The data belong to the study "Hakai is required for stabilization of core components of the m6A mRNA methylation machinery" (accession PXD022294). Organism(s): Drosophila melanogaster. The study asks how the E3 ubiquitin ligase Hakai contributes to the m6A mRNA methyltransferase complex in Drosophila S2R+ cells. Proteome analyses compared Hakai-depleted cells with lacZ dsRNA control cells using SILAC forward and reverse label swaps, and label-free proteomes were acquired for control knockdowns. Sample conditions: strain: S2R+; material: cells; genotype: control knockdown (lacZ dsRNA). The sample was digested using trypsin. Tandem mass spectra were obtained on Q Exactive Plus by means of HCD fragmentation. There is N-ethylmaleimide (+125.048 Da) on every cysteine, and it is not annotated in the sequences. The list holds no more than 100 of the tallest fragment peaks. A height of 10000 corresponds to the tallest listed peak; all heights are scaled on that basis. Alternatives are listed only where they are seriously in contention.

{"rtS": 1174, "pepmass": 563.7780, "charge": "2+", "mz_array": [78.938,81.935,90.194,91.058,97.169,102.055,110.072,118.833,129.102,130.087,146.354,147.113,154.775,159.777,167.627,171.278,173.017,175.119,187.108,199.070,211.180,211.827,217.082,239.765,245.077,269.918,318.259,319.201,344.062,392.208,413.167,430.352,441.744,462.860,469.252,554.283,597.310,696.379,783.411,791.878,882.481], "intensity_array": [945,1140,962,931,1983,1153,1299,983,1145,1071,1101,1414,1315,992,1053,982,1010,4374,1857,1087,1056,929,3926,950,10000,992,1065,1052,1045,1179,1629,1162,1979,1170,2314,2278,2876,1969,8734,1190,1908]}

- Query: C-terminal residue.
  K (lysine).

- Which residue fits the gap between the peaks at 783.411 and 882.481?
  That is a gap of 99.070, so it matches valine (V) (residue mass 99.068).

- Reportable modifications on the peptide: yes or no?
  No.

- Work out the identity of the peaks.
  imm(E) (102.055); imm(H) (110.072); y1-H2O (129.102); y1-NH3 (130.087); y1 (147.113); int(VS) (187.108); a2 (217.082); b2 (245.077); y7^2 (392.208); b4-H2O (413.167); y8^2 (441.744); y4 (469.252); y5 (597.310); y6 (696.379); y7 (783.411); y8 (882.481)

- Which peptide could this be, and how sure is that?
  #1 DEVSVQGHQK (0.99)

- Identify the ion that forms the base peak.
  Ion: b2. m/z: 245.077. Corresponds to the first 2 residues (DE), charge 1+.

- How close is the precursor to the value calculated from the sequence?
  0.0 ppm, based on a calculated m/z of 563.7780.